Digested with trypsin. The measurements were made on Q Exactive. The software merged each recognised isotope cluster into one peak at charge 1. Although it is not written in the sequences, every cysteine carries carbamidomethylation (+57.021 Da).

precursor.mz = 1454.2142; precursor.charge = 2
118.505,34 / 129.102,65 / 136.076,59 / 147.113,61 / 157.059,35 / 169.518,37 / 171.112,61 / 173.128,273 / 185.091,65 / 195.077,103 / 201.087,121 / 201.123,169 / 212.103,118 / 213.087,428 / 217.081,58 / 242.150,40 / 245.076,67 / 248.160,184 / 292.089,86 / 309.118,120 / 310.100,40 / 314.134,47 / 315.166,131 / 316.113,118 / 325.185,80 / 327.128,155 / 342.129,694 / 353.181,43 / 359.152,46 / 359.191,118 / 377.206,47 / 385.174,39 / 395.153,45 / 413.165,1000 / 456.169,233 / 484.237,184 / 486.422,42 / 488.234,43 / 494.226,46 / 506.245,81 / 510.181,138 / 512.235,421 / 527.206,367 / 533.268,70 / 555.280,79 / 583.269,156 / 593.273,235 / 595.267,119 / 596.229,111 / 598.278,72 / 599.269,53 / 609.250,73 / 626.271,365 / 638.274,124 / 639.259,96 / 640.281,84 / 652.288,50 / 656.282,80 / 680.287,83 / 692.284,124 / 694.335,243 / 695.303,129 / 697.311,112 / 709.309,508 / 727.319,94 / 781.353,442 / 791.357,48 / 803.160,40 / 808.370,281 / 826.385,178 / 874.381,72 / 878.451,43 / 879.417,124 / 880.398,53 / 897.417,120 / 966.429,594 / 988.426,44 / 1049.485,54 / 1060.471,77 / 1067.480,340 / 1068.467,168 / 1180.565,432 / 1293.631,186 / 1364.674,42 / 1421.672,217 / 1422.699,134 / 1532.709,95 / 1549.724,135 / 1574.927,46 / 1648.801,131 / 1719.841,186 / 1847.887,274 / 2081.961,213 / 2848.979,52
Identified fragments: 129.102: y1-H2O, 136.076: Y immonium, 147.113: y1, 173.128: a2, 201.123: b2, 242.150: int(AVA), 248.160: y2, 315.166: b3, 316.113: int(DEA), 325.185: int(INP), 327.128: int(NPD), 342.129: int(PDE), 359.191: y3-H2O, 377.206: y3, 413.165: int(PDEA), 456.169: int(NPDE), 488.234: y4-H2O, 506.245: y4, 512.235: int(PDEAV), 583.269: int(PDEAVA), 593.273: y5, 638.274: b6-H2O, 639.259: b6-NH3, 656.282: b6, 694.335: y6, 709.309: b7-H2O, 727.319: b7, 781.353: y7, 808.370: b8-H2O, 826.385: b8, 879.417: b9-H2O, 880.398: b9-NH3, 897.417: b9, 966.429: y9, 1049.485: y10-H2O, 1067.480: y10, 1180.565: y11, 1293.631: y12, 1364.674: y13
Peptide: SINPDEAVAYGAAVQGAILTGQSTSEETK, 99%
Elemental formula: C123H199N33O48 | Theoretical neutral mass: 2906.4145 Da | Mass error: -0.2 ppm | Intensity explained: 59% | Protein: non-chaperonin molecular chaperone ATPase (DASC09_016830, A0AAV5QHV0) | Precursor neutral mass: 2906.414 Da